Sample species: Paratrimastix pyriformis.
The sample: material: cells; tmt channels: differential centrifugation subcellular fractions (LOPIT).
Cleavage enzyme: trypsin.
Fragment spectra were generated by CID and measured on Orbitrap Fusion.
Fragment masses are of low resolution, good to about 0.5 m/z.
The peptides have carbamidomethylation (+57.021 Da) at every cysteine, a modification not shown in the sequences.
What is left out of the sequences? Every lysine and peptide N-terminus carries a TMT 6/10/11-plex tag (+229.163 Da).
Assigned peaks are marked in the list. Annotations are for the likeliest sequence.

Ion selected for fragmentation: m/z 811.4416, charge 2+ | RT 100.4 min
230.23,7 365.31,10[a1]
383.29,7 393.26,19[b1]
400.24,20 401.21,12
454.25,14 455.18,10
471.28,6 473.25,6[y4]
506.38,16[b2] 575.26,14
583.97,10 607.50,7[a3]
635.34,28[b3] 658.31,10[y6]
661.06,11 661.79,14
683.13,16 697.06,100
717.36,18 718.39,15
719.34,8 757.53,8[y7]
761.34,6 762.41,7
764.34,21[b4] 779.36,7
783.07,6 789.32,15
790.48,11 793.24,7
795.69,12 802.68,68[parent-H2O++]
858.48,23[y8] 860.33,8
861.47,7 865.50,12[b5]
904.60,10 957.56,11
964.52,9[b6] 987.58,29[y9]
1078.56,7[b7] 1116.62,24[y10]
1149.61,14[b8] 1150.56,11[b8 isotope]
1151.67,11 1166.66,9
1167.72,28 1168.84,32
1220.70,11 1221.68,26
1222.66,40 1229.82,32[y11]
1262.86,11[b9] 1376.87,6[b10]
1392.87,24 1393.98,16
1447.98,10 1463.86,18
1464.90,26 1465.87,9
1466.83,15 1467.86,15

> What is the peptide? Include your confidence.
1. YLEETVNAINAR (prob. 99%)

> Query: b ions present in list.
b1, b2, b3, b4, b5, b6, b7, b8, b9 and b10.

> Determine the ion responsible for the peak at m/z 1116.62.
What appears at m/z 1116.62 is y10, namely the last 10 residues (EETVNAINAR), charge 1+.